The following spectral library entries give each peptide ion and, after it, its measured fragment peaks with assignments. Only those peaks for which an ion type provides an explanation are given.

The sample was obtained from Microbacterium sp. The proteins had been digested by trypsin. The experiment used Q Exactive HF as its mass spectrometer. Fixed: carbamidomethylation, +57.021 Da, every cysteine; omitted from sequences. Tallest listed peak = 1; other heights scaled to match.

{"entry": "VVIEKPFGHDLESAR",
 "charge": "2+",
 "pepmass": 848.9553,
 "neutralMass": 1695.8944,
 "peaks": [[171.150,0.195,"a2"],[175.119,0.080,"y1"],[199.144,0.375,"b2"],[213.159,0.024,"VI internal"],[215.138,0.030,"IE-CO internal"],[240.134,0.314,"EK-H2O internal"],[243.134,0.113,"IE internal"],[258.146,0.040,"EK internal"],[312.231,0.164,"b3"],[371.230,0.033,"IEK internal"],[441.273,0.039,"b4"],[575.313,0.087,"y5"],[690.344,0.041,"y6"],[884.416,0.043,"y8"],[1031.479,0.025,"y9"],[1111.510,0.026,"y10-NH3"],[1128.545,1.000,"y10"],[1256.635,0.078,"y11"],[1385.672,0.091,"y12"]]}
Chance of being right: 99%

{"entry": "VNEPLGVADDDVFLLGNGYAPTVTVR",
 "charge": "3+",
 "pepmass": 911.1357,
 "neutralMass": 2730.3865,
 "peaks": [[201.124,0.103,"TV internal"],[214.119,0.397,"b2"],[343.162,0.186,"b3"],[375.237,0.315,"y3"],[672.396,0.779,"y6"],[709.386,0.160,"b7"],[743.441,0.692,"y7"],[906.503,0.375,"y8"],[963.528,0.500,"y9"],[1077.568,0.441,"y10"],[1117.555,0.391,"y11-NH3"],[1125.506,0.122,"b11"],[1134.585,1.000,"y11"],[1224.568,0.176,"b12"],[1230.645,0.127,"y12-NH3"],[1247.672,0.126,"y12"]]}
Chance of being right: 99%

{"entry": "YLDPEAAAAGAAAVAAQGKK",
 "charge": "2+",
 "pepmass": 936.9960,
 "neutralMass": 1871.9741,
 "peaks": [[129.103,0.141,"y1-H2O"],[136.076,0.479,"imm. Y"],[147.113,0.034,"y1"],[185.093,0.033,"DP-CO internal"],[199.108,0.148,"PE-CO internal"],[201.086,0.033,"EA internal"],[213.088,0.058,"DP internal"],[227.103,0.478,"PE internal"],[249.160,0.371,"a2"],[271.139,0.034,"AAQ internal"],[277.155,0.149,"b2"],[298.140,0.703,"PEA internal"],[314.184,0.050,"QGK internal"],[332.231,0.150,"y3"],[342.130,0.198,"DPE internal"],[369.177,0.332,"PEAA internal"],[392.182,0.295,"b3"],[413.167,0.131,"DPEA internal"],[440.216,0.225,"PEAAA internal"],[460.289,0.142,"y4"],[511.250,0.124,"PEAAAA internal"],[531.326,0.228,"y5"],[602.362,0.374,"y6"],[618.279,0.044,"b5"],[689.315,0.216,"b6"],[701.434,0.170,"y7"],[741.414,0.103,"y17(2+)"],[760.349,0.267,"b7"],[772.468,0.261,"y8"],[831.387,0.192,"b8"],[843.504,0.386,"y9"],[902.428,0.123,"b9"],[914.543,0.202,"y10"],[959.455,0.032,"b10"],[971.564,1.000,"y11"],[1042.602,0.888,"y12"],[1113.641,0.960,"y13"],[1184.673,0.744,"y14"],[1255.713,0.312,"y15"],[1384.758,0.106,"y16"],[1481.815,0.328,"y17"]]}
Chance of being right: 99%